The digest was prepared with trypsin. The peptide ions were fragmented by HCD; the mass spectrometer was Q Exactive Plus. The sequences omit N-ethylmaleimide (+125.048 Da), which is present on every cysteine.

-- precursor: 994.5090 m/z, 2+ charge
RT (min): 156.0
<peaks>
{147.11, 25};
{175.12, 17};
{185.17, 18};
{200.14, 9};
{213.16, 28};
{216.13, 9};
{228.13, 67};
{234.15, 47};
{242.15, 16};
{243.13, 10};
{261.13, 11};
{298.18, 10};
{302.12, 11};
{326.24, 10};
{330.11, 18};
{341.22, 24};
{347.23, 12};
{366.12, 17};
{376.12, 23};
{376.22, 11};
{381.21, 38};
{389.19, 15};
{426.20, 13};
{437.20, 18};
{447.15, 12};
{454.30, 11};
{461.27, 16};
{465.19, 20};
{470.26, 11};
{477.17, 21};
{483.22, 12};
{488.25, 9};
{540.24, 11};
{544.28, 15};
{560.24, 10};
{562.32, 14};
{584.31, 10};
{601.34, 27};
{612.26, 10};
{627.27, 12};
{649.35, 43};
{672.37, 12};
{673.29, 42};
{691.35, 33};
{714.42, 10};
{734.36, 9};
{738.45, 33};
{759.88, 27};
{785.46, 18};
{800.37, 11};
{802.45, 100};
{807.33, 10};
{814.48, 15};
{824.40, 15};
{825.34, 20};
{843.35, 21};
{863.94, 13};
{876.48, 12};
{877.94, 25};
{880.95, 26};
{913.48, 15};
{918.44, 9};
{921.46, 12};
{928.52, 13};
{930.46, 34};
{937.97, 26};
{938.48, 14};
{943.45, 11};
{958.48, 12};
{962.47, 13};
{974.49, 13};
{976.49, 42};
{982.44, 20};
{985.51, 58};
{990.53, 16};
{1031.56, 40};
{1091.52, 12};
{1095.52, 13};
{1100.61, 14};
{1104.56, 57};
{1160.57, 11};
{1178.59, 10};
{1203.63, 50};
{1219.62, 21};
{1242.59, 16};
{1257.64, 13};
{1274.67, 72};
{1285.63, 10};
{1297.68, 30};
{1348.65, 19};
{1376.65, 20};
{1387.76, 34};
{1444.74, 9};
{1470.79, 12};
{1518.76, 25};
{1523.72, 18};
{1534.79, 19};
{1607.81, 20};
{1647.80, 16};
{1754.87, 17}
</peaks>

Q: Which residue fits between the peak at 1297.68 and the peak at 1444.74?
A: Peak-to-peak difference 147.06; matches phenylalanine (F), residue mass 147.07.

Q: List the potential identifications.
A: INLEGLEKERDFYFSK, 99%

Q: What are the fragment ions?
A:
b2: 228.13
p-H2O^2: 985.51
y2: 234.15
y3: 381.21
y5: 691.35
b11: 1297.68
y12^2: 759.88
y14^2: 880.95
y15^2: 937.97
y12: 1518.76
y1: 147.11
b14^2: 877.94
b3: 341.22
y9: 1219.62
b13: 1607.81
y10: 1348.65
b14: 1754.87
y13: 1647.80
y4: 544.28
y13^2: 824.40
y7: 962.47
b15^2: 921.46
y8: 1091.52
b4: 470.26
b12: 1444.74
y2-H2O: 216.13
a2: 200.14